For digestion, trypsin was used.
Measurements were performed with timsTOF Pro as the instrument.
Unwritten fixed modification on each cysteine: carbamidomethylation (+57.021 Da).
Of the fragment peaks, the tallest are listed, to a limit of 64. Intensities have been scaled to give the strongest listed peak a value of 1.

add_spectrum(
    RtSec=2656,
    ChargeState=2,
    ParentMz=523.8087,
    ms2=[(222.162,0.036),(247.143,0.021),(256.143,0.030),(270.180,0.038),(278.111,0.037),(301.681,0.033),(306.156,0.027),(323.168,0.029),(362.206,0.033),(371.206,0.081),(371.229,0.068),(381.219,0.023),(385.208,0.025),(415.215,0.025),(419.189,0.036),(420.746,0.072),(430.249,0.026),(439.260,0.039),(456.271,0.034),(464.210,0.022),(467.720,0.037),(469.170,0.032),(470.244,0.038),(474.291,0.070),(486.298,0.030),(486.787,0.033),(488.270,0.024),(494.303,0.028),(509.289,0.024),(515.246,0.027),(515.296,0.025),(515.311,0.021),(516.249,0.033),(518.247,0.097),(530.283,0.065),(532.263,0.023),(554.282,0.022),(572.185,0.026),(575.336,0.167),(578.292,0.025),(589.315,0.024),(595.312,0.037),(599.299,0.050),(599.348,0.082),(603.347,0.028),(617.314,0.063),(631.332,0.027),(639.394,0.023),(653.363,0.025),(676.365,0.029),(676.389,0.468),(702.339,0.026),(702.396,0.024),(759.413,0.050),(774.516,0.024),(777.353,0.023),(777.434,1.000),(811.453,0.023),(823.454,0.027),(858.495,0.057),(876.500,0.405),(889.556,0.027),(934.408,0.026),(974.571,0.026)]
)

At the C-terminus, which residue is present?
K, that is, lysine.

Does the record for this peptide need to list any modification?
None.

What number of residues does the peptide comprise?
10 residues long.

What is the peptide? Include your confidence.
GIVTTTDVIK (secure, 99%)

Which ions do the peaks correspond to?
mz,ion
474.291,y_4
575.336,y_5
676.389,y_6
777.434,y_7
876.500,y_8
270.180,b_3
371.229,b_4
759.413,y_7-H2O
858.495,y_8-H2O
430.249,y_8-NH3++
486.298,y_9-H2O++
486.787,y_9-NH3++
515.296,parent-NH3++

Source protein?
CBS domain-containing protein (SAMN05444388_101878, A0A1M5HIM7), residues 123 to 132.

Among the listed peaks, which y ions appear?
y4, y5, y6, y7 and y8.